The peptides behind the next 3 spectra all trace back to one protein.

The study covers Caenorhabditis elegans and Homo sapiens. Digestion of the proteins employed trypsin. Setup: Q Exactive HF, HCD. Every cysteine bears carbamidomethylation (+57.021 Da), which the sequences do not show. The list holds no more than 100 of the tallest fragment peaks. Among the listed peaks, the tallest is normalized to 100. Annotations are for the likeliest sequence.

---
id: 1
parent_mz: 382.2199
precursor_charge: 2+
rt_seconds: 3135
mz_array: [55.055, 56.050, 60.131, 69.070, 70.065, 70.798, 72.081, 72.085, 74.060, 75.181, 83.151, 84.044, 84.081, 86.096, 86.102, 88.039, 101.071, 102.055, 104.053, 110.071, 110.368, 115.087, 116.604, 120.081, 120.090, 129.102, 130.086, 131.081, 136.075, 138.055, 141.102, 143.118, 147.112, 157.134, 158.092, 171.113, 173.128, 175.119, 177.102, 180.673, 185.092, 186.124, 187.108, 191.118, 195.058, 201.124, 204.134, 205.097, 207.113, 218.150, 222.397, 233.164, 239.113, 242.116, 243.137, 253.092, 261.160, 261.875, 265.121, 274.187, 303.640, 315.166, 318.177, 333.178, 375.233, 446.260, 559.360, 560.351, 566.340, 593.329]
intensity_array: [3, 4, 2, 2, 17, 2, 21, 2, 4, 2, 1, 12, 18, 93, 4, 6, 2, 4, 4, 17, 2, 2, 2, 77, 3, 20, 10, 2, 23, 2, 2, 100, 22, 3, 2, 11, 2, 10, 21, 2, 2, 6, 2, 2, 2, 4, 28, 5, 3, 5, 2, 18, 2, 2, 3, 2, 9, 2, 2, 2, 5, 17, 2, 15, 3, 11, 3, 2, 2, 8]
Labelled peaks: a2 = 143.118, L/I immonium = 86.096, F immonium = 120.081, y2 = 204.134, y1 = 147.112, y1-H2O = 129.102, int LF-CO = 233.164, K-NH3 immonium = 84.081, y3-H2O = 315.166, y3 = 333.178, E-H2O immonium = 84.044, y4 = 446.260, b2 = 171.113, y1-NH3 = 130.086, int LF = 261.160, y5 = 593.329, y2-H2O = 186.124, E immonium = 102.055, y2-NH3 = 187.108, b3 = 318.177
Peptide candidates:
1. GLFLEGK: firm, 98%

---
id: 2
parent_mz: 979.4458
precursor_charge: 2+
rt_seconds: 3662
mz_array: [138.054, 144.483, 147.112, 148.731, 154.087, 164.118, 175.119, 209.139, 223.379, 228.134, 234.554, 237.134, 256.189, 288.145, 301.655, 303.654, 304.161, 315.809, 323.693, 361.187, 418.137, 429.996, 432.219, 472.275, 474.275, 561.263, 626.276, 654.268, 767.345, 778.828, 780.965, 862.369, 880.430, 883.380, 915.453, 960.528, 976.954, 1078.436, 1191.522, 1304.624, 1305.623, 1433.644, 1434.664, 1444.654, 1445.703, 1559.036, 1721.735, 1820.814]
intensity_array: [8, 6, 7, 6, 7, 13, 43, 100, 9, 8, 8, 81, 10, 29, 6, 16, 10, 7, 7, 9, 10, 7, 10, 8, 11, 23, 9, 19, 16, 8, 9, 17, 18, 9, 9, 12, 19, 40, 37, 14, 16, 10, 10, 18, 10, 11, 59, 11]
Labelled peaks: a2 = 209.139, b2 = 237.134, y13 = 1721.735, y1 = 175.119, y8 = 1078.436, y9 = 1191.522, y4 = 561.263, b5 = 654.268, b7 = 880.430, y6 = 862.369, b6 = 767.345, y10 13C = 1305.623, y10 = 1304.624, y14 = 1820.814, y3 = 432.219, y11 = 1433.644, y2 = 304.161, int CQE = 418.137, b14-H2O++ = 883.380
Peptide candidates:
1. HVCQEIISEWDEQER: good, 90%

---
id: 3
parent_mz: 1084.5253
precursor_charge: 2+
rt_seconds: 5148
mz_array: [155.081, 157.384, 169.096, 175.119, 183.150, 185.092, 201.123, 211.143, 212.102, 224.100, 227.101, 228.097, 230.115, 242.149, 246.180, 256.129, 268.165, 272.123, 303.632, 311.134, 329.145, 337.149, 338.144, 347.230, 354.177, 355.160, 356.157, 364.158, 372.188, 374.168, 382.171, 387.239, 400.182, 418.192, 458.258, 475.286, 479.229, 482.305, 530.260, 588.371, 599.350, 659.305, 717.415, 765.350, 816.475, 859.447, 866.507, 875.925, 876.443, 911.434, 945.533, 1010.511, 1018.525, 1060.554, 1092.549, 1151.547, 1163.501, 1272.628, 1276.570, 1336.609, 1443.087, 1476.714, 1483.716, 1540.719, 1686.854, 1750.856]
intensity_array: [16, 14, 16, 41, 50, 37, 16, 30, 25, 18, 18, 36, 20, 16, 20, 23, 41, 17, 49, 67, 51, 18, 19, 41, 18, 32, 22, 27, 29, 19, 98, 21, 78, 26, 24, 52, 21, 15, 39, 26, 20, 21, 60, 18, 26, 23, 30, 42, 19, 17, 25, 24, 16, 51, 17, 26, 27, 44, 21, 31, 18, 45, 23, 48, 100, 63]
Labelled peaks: y15-CH4SO = 1686.854, b5-H2O = 400.182, y15 = 1750.856, y6 = 717.415, y4 = 475.286, b4-H2O = 329.145, y13 = 1540.719, y13-CH4SO = 1476.714, y11-CH4SO = 1272.628, y15++ = 875.925, int PLG = 268.165, y3 = 347.230, int PLGFD = 530.260, b3-H2O = 228.097, y11 = 1336.609, b5 = 418.192, y7 = 816.475, y5 = 588.371, y8 = 945.533, y4-NH3 = 458.258, y12 = 1483.716, int PLGFDE = 659.305, y2 = 246.180, y9 = 1092.549, y16++ = 911.434
Peptide candidates:
1. SGTTAPLGFDEM[+15.9949]EVEIQTVK: firm, 99%

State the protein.
Midasin (MDN1, Q9NU22, Homo sapiens).